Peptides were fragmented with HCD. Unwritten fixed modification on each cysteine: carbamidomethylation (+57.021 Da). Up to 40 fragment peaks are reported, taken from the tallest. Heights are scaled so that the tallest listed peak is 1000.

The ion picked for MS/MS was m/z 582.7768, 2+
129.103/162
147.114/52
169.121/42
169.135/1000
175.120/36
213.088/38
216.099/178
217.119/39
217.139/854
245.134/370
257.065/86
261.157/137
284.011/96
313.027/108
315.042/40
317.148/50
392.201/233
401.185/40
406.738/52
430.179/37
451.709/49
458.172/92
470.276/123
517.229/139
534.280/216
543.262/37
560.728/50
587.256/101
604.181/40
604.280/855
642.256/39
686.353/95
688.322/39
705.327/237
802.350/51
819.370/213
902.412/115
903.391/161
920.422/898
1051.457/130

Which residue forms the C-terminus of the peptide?
Lysine, K.

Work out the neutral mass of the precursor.
In daltons, 1163.539, from (m/z − 1.00728) × 2.

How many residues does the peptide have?
It contains 10 residues.

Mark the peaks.
mz,ion
147.114,y1
261.157,y2
392.201,y3
604.280,y5
705.327,y6
819.370,y7
920.422,y8
1051.457,y9
245.134,b2
129.103,y1-H2O
587.256,y5-NH3
802.350,y7-NH3
401.185,y7-H2O(2+)
902.412,y8-H2O
903.391,y8-NH3
451.709,y8-H2O(2+)
517.229,y9-H2O(2+)
543.262,b5-H2O
217.139,a2
213.088,internal-PD
216.099,internal-TN
317.148,internal-TNT
458.172,internal-PDMN

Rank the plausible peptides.
LMTNTPDMNK (confident, 99%)

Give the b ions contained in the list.
b2.